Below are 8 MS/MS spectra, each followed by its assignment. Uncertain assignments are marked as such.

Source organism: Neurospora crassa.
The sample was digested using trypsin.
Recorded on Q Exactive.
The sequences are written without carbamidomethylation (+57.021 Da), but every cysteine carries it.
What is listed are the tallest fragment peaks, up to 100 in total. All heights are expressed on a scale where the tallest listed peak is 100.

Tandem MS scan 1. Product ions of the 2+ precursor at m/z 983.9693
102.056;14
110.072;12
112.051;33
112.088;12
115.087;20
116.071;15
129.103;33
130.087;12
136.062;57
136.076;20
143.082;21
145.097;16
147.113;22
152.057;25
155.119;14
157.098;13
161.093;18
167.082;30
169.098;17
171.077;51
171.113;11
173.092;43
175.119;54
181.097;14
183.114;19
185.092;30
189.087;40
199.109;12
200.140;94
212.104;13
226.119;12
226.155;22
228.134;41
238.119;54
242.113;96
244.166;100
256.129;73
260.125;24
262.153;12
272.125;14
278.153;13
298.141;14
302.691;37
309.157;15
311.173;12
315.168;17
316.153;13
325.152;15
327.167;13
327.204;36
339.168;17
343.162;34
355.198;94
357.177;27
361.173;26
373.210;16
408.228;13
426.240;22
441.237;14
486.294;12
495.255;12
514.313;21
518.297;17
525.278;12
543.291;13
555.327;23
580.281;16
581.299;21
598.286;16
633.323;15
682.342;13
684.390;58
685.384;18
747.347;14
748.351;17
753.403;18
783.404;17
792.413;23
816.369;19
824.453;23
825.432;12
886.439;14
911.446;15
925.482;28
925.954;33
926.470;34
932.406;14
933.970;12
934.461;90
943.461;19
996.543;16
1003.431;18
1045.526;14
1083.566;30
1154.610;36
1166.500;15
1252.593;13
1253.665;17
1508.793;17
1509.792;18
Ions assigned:
y1+ +K 147.113
y2+ +P 244.166
y3+ +E 373.210
y4+ +L 486.294
y6+ +PT 684.390
y12+ 1252.593
b2+ +ST 189.087
b3+ +A 260.125
b4+ +T 361.173
b12+ 1045.526
y1-H2O+ 129.103
y1-NH3+ 130.087
y2-H2O+ 226.155
y3-H2O+ 355.198
y8-H3PO4+ 824.453
y10-H3PO4+ 996.543
y11-H3PO4+ 1083.566
y12-H3PO4+ 1154.610
y13-H3PO4+ 1253.665
y16-H3PO4+ 1508.793
b2-H2O+ 171.077
b3-H2O+ 242.113
b4-H2O+ 343.162
b7-H2O+ 598.286
b11-H2O+ 926.470
a2+ 161.093
PSA-H2O internal 238.119
PSA internal 256.129
ATPS internal 357.177
PTLE internal 441.237
immonium E 102.056
y16-H3PO4+ 13C 1509.792
Top hit: STATPSAVASATAS(+79.97)PTLEPK
Confidence: 0.98
Next best: none
Share of listed intensity explained: 42%; Order not fixed by the main ion series: S1-T2, P5-V8, A9-T12, A13-S14, P15-T16

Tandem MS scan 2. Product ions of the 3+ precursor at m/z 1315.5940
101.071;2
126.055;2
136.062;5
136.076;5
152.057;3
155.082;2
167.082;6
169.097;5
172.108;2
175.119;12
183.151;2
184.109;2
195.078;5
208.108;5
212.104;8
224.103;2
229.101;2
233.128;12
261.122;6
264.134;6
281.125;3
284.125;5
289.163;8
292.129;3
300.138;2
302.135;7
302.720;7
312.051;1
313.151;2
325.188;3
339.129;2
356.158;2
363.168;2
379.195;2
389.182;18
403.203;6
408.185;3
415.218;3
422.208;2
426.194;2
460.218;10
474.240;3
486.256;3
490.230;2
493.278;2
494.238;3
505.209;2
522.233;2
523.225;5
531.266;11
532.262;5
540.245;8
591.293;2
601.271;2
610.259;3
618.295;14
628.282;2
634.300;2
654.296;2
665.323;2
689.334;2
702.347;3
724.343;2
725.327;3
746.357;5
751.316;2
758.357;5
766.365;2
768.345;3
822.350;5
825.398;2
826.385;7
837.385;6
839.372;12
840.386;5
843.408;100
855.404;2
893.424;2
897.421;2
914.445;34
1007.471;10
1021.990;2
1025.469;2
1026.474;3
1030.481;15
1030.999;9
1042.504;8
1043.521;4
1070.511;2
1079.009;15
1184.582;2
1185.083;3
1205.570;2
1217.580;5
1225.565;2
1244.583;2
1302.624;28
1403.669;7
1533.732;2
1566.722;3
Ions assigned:
y1+ +R 175.119
y2+ +N 289.163
y3+ +N 403.203
y4+ +A 474.240
y5+ +G 531.266
y6+ +S 618.295
y7+ +A 689.334
y8+ +G 746.357
y9+ +P 843.408
y9++ 422.208
y10+ +A 914.445
y11+ +Q 1042.504
y12+ +Y 1205.570
y13+ +P 1302.624
y14+ +T 1403.669
y14++ 702.347
y15+ +Y 1566.722
y20++ 1030.481
y21++ +P 1079.009
b2+ +NP 212.104
b4+ +SG 356.158
b6+ +PS 540.245
b8+ +PM 768.345
b9+ +A 839.372
b11+ +PA 1007.471
b16+ 1533.732
y6-NH3+ 601.271
y9-H2O+ 825.398
y9-NH3+ 826.385
y10-NH3+ 897.421
y11-NH3+ 1025.469
y21-NH3++ 1070.511
b2-NH3+ 195.078
b3-H2O+ 281.125
b4-NH3+ 339.129
b6-H2O+ 522.233
b8-NH3+ 751.316
b9-NH3+ 822.350
a2+ 184.109
GP internal 155.082
AP internal 169.097
PM internal 229.101
PY-CO internal 233.128
PY internal 261.122
QY-CO internal 264.134
QY internal 292.129
PMA internal 300.138
PGAS internal 313.151
PLN internal 325.188
YQA internal 363.168
PYQ internal 389.182
PYQA internal 460.218
QYTP internal 490.230
PAPLN internal 493.278
PPGNQ internal 494.238
PPPGNQ internal 591.293
immonium Q 101.071
immonium Y 136.076
y11-NH3+ 13C 1026.474
Top hit: NPSGPSPMAPAPLNTTSS(+79.97)PPPGNQYTPYQAPGASGANNR via the M+1 peak
Confidence: 0.65
Next best: NPSGPSPMAPAPLNTTS(+79.97)SPPPGNQYTPYQAPGASGANNR via the M+1 peak, probability 0.20; NPSGPSPMAPAPLNT(+79.97)TSSPPPGNQYTPYQAPGASGANNR via the M+1 peak, probability 0.05; NPSGPSPMAPAPLNTT(+79.97)SSPPPGNQYTPYQAPGASGANNR via the M+1 peak, probability 0.05
These differ only in where the modification sits.

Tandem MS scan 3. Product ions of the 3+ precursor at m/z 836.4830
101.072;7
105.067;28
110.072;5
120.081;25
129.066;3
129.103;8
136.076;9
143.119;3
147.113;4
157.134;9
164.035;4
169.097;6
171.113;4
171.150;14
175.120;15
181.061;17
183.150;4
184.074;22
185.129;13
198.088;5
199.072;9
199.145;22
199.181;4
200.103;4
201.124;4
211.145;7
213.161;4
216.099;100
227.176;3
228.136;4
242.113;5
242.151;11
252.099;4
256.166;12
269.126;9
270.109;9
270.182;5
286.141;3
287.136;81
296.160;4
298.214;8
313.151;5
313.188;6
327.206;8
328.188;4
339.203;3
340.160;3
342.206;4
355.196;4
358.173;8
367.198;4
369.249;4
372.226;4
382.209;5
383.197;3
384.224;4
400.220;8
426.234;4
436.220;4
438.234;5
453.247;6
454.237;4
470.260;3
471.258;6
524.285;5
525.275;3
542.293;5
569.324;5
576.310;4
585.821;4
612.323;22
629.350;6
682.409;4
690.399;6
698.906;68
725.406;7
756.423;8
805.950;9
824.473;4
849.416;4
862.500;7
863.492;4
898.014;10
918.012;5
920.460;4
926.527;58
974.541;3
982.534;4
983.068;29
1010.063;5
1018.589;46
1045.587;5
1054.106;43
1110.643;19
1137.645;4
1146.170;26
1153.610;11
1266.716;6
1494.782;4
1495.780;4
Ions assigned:
y1+ +R 175.120
y5+ 629.350
y11++ 585.821
y13++ +LL 698.906
y14++ +D 756.423
y15++ +V 805.950
y16++ +L 862.500
y17++ +A 898.014
y18++ +G 926.527
y19++ +L 983.068
y20++ +A 1018.589
y21++ +A 1054.106
y22++ +L 1110.643
y23++ +A 1146.170
b2+ +SQ 216.099
b3+ +A 287.136
b4+ +L 400.220
b5+ +A 471.258
b6+ +A 542.293
y5-NH3+ 612.323
y6-NH3+ 725.406
y7-NH3+ 824.473
y11-NH3+ 1153.610
y13-NH3++ 690.399
y18-NH3++ 918.012
y20-NH3++ 1010.063
y21-NH3++ 1045.587
y23-NH3++ 1137.645
b2-H2O+ 198.088
b2-NH3+ 199.072
b3-H2O+ 269.126
b3-NH3+ 270.109
b4-H2O+ 382.209
b4-NH3+ 383.197
b5-H2O+ 453.247
b5-NH3+ 454.237
b6-H2O+ 524.285
b6-NH3+ 525.275
a4+ 372.226
GA internal 129.066
LG-CO internal 143.119
AL-CO internal 157.134
LG internal 171.113
LP-CO internal 183.150
AL internal 185.129
LL-CO internal 199.181
QA internal 200.103
TV internal 201.124
LP internal 211.145
LV internal 213.161
LL internal 227.176
ALG internal 242.151
ALA internal 256.166
QAL internal 313.188
ALAA internal 327.206
LVD internal 328.188
DLL internal 342.206
LAAL internal 369.249
QALA internal 384.224
immonium Q 101.072
Top hit: SQALAALGALVDLLGNGTVLPSNRR via the M+1 peak
Confidence: 0.99
Next best: none
Share of listed intensity explained: 74%; Order not fixed by the main ion series: S1-Q2, G15-L20, P21-R24

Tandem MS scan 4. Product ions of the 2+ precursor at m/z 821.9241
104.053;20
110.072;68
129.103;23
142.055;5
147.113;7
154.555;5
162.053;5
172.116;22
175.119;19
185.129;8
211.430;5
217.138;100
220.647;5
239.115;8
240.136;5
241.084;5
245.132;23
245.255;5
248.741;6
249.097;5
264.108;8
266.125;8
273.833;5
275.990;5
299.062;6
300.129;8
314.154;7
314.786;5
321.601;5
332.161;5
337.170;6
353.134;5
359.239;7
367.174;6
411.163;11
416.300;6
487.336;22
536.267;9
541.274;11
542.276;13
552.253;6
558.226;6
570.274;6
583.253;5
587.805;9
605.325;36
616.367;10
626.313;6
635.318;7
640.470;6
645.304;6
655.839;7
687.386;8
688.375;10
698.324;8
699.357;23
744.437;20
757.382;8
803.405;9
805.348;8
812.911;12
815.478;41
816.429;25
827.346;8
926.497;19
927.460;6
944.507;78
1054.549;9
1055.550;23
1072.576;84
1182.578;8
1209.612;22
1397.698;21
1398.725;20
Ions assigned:
y1+ +K 147.113
y3+ +LR 416.300
y4+ +A 487.336
y5+ +E 616.367
y6+ +Q 744.437
y7+ +A 815.478
y8+ +E 944.507
y9+ +Q 1072.576
y10+ +H 1209.612
y10++ 605.325
y11++ +T 655.839
y12+ +S 1397.698
y12++ 699.357
b2+ +MI 245.132
b3+ +S 332.161
b5+ +TH 570.274
b6+ +Q 698.324
y1-H2O+ 129.103
y8-H2O+ 926.497
y9-H2O+ 1054.549
y9-NH3+ 1055.550
b3-H2O+ 314.154
b5-H2O+ 552.253
a2+ 217.138
a5+ 542.276
parent-NH3++ 812.911
AL internal 185.129
TH internal 239.115
HQ internal 266.125
THQ internal 367.174
immonium M 104.053
immonium H 110.072
Top hit: MISTHQEAQEALRK via the M+1 peak
Confidence: 0.99
Next best: none
Share of listed intensity explained: 69%; Order not fixed by the main ion series: M1-I2, L12-R13

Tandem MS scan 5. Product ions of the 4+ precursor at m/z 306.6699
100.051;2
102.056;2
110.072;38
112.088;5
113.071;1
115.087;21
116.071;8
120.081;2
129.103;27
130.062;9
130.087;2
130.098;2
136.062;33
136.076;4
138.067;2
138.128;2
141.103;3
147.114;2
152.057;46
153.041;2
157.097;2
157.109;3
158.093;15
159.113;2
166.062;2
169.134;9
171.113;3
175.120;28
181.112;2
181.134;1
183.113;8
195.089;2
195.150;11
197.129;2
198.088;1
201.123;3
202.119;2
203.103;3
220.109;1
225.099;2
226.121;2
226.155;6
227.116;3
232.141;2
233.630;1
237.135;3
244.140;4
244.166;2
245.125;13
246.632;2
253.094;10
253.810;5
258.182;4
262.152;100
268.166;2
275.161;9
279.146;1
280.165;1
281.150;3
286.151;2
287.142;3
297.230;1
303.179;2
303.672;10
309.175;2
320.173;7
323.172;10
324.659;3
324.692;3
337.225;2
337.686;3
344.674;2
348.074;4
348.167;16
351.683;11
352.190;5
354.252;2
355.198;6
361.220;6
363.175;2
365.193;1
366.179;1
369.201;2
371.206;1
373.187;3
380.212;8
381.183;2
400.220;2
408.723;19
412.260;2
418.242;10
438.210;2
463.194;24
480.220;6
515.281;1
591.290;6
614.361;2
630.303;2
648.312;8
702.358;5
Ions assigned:
y1+ +R 175.120
y2+ +S 262.152
y3+ +V 361.220
y3++ 181.112
y4+ +G 418.242
y6+ +PV 614.361
b3+ +EVH 366.179
y1-H2O+ 157.109
y1-NH3+ 158.093
y2-H2O+ 244.140
y2-NH3+ 245.125
b3-H2O+ 348.167
b4-H2O+ 463.194
b5-H2O+ 591.290
b6-H2O++ 344.674
a1+ 102.056
a2+ 201.123
immonium H 110.072
immonium R-NH3 112.088
Top hit: EVHDKPVGVSR via the M+1 peak
Confidence: 0.99
Next best: none
Share of listed intensity explained: 40%; Order not fixed by the main ion series: E1-H3, D4-K5, P6-V7

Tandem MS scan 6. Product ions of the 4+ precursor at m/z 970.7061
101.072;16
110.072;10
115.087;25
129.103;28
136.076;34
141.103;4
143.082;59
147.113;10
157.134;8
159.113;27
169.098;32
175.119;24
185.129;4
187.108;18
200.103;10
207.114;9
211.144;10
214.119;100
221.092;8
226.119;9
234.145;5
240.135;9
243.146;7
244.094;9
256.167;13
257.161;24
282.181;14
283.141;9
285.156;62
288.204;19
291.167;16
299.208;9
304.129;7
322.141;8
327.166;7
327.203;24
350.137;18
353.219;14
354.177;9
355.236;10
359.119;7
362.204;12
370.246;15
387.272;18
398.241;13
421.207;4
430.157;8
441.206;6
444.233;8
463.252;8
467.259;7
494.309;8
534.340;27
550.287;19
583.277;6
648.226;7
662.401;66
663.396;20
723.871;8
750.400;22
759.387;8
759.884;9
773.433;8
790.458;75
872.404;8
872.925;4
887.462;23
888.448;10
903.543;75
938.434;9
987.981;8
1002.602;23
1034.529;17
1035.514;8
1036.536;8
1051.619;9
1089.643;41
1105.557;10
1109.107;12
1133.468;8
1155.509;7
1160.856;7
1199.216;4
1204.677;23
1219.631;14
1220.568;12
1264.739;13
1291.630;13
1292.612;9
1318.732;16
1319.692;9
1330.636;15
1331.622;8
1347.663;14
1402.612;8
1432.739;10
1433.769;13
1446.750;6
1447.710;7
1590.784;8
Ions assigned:
y1+ +K 147.113
y2+ +S 234.145
y3+ +G 291.167
y4+ +A 362.204
y5+ +T 463.252
y6+ +S 550.287
y8+ +SL 750.400
y9++ +H 444.233
y10+ +F 1034.529
y11+ +A 1105.557
y13+ +QN 1347.663
y14++ +V 723.871
y15++ +A 759.387
y19++ 987.981
y33+++ 1160.856
b2+ +AA 143.082
b3+ +A 214.119
b4+ +A 285.156
b5+ +L 398.241
y1-H2O+ 129.103
y13-NH3+ 1330.636
b6-H2O+ 467.259
a2+ 115.087
a4+ 257.161
a5+ 370.246
AAL internal 256.167
AAAL internal 327.203
DQD internal 359.119
DQDA internal 430.157
immonium Q 101.072
immonium H 110.072
y15++ 13C 759.884
Top hit: AAAALSSLDSNREDESSAQVDQDAVQNAFHSLSTAGSK via the M+2 peak
Confidence: 0.65
Next best: AAAALSSLDSN(+0.98)REDESSAQVDQDAVQNAFHSLSTAGSK via the M+1 peak, probability 0.25; AAAALSSLDSNREDESSAQ(+0.98)VDQDAVQNAFHSLSTAGSK via the M+1 peak, probability 0.05
Either deamidation, or the instrument picked a heavier isotope.

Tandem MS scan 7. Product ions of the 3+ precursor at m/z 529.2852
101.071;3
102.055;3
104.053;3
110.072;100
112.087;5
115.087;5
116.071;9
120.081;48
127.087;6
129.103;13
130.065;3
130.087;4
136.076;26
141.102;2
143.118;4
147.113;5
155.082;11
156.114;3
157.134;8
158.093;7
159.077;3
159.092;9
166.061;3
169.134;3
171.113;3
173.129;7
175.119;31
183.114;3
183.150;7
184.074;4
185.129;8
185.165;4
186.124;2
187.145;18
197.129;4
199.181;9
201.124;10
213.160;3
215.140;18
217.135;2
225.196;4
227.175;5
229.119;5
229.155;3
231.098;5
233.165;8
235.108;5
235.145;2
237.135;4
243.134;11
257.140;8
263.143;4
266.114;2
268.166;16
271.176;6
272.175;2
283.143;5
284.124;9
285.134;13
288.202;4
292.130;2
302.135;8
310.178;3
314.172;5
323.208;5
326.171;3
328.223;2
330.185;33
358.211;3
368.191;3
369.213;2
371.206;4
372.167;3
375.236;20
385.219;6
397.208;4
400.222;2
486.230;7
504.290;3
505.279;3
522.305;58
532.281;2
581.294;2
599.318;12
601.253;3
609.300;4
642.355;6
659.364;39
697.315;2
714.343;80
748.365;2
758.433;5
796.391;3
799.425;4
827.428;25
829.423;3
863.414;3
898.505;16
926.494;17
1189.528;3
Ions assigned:
y1+ +R 175.119
y2+ +L 288.202
y3+ +S 375.236
y4+ +F 522.305
y5+ +H 659.364
y5++ 330.185
y6+ +V 758.433
b2+ +LD 229.119
b3+ +R 385.219
b5+ +VD 599.318
b6+ +D 714.343
b7+ +L 827.428
b8+ +V 926.494
b9++ +H 532.281
y1-NH3+ 158.093
y2-NH3+ 271.176
y3-NH3+ 358.211
y4-H2O+ 504.290
y4-NH3+ 505.279
y6-NH3++ 371.206
b3-NH3+ 368.191
b6-NH3+ 697.315
a2+ 201.124
a8+ 898.505
LV-CO internal 185.165
LV internal 213.160
FS internal 235.108
VH internal 237.135
HF-CO internal 257.140
HF internal 285.134
HFS internal 372.167
DRVD internal 486.230
immonium H 110.072
immonium R-NH3 112.087
immonium F 120.081
Top hit: LDRVDDLVHFSLR via the M+1 peak
Confidence: 0.99
Next best: none
Share of listed intensity explained: 62%; Order not fixed by the main ion series: L1-D2, V4-D5

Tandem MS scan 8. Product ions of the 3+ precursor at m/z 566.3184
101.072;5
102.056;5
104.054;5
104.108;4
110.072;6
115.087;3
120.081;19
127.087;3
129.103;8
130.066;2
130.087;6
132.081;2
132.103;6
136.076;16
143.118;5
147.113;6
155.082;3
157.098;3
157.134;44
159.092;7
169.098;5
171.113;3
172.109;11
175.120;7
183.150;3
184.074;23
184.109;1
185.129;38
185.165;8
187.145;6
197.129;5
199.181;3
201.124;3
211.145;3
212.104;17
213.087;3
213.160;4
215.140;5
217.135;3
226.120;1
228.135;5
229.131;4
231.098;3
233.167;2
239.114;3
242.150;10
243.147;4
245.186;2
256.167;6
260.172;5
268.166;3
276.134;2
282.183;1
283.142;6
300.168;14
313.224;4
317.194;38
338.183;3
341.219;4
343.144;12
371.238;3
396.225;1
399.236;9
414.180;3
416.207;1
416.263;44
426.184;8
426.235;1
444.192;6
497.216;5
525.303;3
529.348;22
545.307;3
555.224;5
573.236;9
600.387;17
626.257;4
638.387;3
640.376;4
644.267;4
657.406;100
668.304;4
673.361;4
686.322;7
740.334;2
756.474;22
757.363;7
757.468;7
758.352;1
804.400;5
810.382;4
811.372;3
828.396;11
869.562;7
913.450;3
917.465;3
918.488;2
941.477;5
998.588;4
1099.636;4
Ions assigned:
y2+ +AR(+14.02) 260.172
y3+ +G 317.194
y4+ +V 416.263
y5+ +L 529.348
y6+ +A 600.387
y7+ +G 657.406
y8+ +V 756.474
y9+ +L 869.562
b2+ +AI 185.129
b3+ +A 256.167
b8+ 828.396
b9+ +L 941.477
y1-NH3+ 172.109
y2-NH3+ 243.147
y3-NH3+ 300.168
y4-NH3+ 399.236
y7-NH3+ 640.376
b8-H2O+ 810.382
b8-NH3+ 811.372
a2+ 157.134
VG-CO internal 129.103
VG internal 157.098
AP internal 169.098
PN-CO internal 184.109
LV-CO internal 185.165
PN internal 212.104
TE-H2O internal 213.087
LV internal 213.160
VGA internal 228.135
TE internal 231.098
GAL internal 242.150
IAP internal 282.183
APN internal 283.142
LVGA internal 341.219
PNM internal 343.144
IAPN internal 396.225
APNM internal 414.180
PNMT internal 444.192
PNMTE internal 573.236
PNMTEL internal 686.322
immonium E 102.056
immonium M 104.054
Top hit: AIAPNMTELVGALVGAR(+14.02)
Confidence: 0.80
Next best: something unlisted, probability 0.20